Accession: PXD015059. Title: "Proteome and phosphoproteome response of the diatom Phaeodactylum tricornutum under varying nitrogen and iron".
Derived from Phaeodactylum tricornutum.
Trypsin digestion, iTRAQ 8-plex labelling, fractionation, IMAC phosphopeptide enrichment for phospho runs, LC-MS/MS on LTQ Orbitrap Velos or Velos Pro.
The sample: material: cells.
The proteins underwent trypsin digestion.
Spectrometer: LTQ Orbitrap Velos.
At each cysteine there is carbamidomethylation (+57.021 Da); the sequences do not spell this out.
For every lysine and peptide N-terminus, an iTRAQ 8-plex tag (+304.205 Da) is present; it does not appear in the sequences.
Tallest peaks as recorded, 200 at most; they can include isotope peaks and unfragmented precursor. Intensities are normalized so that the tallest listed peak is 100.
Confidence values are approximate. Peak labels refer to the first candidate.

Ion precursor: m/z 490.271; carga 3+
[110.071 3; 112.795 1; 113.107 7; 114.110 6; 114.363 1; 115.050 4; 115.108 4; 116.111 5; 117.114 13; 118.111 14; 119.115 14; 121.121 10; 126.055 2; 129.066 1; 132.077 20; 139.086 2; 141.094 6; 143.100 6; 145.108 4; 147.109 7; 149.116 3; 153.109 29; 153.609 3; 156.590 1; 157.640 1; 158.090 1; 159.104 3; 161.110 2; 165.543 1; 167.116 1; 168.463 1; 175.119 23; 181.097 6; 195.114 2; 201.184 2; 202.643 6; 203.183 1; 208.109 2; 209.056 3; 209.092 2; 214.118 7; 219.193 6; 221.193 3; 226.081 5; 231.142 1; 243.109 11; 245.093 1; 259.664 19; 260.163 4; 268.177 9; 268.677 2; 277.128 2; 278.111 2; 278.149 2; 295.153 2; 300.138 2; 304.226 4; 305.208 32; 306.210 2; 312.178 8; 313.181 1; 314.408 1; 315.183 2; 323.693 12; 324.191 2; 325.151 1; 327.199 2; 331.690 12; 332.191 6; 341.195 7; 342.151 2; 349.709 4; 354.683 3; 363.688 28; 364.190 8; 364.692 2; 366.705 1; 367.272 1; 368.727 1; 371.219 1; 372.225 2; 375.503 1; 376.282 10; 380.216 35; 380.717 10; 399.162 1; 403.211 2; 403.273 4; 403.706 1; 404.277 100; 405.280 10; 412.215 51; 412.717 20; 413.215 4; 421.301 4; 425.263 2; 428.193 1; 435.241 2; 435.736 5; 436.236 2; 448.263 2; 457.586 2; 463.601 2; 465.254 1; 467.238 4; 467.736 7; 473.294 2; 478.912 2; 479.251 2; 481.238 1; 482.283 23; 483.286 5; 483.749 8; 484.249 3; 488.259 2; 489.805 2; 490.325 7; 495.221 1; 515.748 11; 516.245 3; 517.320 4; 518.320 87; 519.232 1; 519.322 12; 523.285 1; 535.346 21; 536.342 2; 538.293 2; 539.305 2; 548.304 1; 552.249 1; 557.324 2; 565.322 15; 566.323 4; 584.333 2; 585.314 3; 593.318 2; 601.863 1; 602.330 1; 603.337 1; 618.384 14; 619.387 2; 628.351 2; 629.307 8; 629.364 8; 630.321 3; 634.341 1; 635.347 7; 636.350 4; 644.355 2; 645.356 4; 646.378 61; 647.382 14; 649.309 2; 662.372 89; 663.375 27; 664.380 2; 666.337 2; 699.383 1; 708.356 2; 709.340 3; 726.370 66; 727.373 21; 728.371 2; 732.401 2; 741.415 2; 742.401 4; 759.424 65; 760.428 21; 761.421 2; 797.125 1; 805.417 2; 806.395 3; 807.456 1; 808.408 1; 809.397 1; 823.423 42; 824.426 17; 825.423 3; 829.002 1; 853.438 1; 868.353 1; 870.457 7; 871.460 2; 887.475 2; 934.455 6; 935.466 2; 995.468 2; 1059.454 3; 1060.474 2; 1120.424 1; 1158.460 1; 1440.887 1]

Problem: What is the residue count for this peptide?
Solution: It has 10 residues.

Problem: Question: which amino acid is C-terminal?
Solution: R (arginine).

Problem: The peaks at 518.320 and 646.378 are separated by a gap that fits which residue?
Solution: A residue mass of 128.059, that of glutamine (Q), matches the observed gap of 128.058.

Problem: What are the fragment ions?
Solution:
175.12,y1 +R
312.18,y2 +H
156.59,y2^2
425.26,y3 +L
482.28,y4 +G
629.31,y5 +M[Oxidation]
726.37,y6 +P
363.69,y6^2
823.42,y7 +P
412.22,y7^2
404.28,b1 +V
518.32,b2 +N
646.38,b3 +Q
158.09,y1-NH3
295.15,y2-NH3
465.25,y4-NH3
565.32,y5-CH4SO
662.37,y6-CH4SO
709.34,y6-NH3
331.69,y6-CH4SO^2
759.42,y7-CH4SO
806.40,y7-NH3
380.22,y7-CH4SO^2
403.71,y7-NH3^2
934.46,y8-NH3
467.74,y8-NH3^2
629.36,b3-NH3
376.28,a1
618.38,a3
167.12,int PP-CO
195.11,int PP
243.11,int NQ
245.09,int PM[Oxidation]
649.31,int PPM[Oxidation]GLH
110.07,imm H
113.11,reporter ion
114.11,reporter ion
115.11,reporter ion
116.11,reporter ion
117.11,reporter ion
118.11,reporter ion
119.12,reporter ion
121.12,reporter ion
313.18,y2 M+1
332.19,y6-CH4SO^2 M+1
364.19,y6^2 M+1
364.69,y6^2 M+2
380.72,y7-CH4SO^2 M+1
405.28,b1 M+1
412.72,y7^2 M+1
413.22,y7^2 M+2
483.29,y4 M+1
519.32,b2 M+1
566.32,y5-CH4SO M+1
619.39,a3 M+1
647.38,b3 M+1
663.38,y6-CH4SO M+1
664.38,y6-CH4SO M+2
727.37,y6 M+1
728.37,y6 M+2
760.43,y7-CH4SO M+1
824.43,y7 M+1
825.42,y7 M+2
935.47,y8-NH3 M+1

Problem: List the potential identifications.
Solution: VNQPPM[Oxidation]GLHR
How sure: 99%
Other contenders: none found